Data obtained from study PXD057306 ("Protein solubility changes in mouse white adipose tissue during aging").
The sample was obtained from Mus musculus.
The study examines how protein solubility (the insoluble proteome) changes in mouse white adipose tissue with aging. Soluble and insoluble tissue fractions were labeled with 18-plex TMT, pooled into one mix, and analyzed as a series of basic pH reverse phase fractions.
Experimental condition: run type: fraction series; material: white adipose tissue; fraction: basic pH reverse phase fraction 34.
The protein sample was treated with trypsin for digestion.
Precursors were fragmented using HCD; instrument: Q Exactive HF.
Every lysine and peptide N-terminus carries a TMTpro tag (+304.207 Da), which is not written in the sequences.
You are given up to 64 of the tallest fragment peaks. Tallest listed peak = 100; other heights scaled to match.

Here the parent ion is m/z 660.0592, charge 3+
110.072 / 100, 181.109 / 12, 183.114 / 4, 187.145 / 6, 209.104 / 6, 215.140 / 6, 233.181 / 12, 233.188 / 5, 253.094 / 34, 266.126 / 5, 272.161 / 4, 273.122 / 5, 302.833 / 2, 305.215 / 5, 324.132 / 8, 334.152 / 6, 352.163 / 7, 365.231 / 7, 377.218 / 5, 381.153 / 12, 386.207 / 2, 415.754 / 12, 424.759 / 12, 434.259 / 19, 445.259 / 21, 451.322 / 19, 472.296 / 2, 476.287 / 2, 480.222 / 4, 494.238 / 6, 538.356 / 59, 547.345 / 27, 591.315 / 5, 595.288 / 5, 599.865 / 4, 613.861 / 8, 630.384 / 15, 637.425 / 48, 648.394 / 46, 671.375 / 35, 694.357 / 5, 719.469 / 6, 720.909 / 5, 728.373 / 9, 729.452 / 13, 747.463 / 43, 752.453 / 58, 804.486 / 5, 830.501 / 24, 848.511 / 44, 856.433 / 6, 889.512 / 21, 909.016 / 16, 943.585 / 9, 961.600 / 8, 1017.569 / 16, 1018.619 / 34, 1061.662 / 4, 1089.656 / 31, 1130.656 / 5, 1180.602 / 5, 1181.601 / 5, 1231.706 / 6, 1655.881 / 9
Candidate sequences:
  EITVTLGAHDVSK (0.99)
Chemical formula: C75[13C]14H150N18[15N]4O27
Theoretical neutral mass: 1977.1392 Da
Precursor error: +8.4 ppm
Matched intensity: 84%
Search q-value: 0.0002
Observed mass: 1977.156 Da
Residues whose order the peaks leave open: none
Peak identities:
imm. H	110.072
y(2)	538.356
y(4)	752.453
y(3)	637.425
b(3)	648.394
b(5)	848.511
b(4)	747.463
b(10)++	671.375
b(7)	1018.619
internal HD	253.094
b(8)	1089.656
b(2)	547.345
b(5)-H2O	830.501
y(5)++	445.259
y(5)	889.512
y(1)	451.322
b(1)	434.259
y(7)	1017.569
b(3)-H2O	630.384
b(4)-H2O	729.452
internal GAHD	381.153
internal AH-CO	181.109
b(6)-H2O	943.585
b(9)++	613.861
internal AHD	324.132
b(6)	961.600
internal HDV	352.163
y(9)	1231.706
internal IT-CO	187.145
internal AH	209.104
a(4)	719.469
internal IT	215.140
y(8)	1130.656
cleaved tag	305.215
internal GAH	266.126
b(11)++	720.909
internal TLG	272.161
a(8)	1061.662